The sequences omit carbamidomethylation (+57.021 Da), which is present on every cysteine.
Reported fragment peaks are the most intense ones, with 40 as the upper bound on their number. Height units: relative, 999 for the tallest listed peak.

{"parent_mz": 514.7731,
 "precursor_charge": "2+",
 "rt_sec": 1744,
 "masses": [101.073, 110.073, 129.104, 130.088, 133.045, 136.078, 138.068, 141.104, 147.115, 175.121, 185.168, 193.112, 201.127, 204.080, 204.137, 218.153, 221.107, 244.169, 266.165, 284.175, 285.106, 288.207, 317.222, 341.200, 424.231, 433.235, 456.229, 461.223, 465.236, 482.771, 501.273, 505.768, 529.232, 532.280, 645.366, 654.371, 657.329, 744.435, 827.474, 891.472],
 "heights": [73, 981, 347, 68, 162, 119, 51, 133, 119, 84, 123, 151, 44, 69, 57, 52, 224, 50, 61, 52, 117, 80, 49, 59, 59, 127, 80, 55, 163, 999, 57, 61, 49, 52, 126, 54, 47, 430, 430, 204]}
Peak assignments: 532.280: y4, 645.366: y5 +I, 744.435: y6 +V, 891.472: y7 +M[+15.9949], 285.106: b2 +HM[+15.9949], 456.229: b7++, 827.474: y7-CH4SO, 221.107: b2-CH4SO, 482.771: parent-CH4SO++, 505.768: parent-H2O++, 110.073: imm H
Rank 1: HM[+15.9949]VIREEV (prob. 99%)
Modified residues: oxidation on M2
Precursor error: +19.0 ppm
Intensity explained: 59%
Cleavages seen: 5 of 7
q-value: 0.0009
Source protein: Small ribosomal subunit protein bS6 (rpsF, A0A2R8A4M3)
Residues: 92-99
Protein's organism: Carnobacterium divergens
Precursor neutral mass: 1027.532 Da
Order taken from the database: R5-E7

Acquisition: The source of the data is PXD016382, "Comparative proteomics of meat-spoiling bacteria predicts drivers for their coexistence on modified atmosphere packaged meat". Conditions of this sample: material: bacterial cells; medium: meat simulation medium; time: exponential growth phase. Proteolysis: trypsin. Spectra from Q Exactive HF-X, fragmentation method HCD.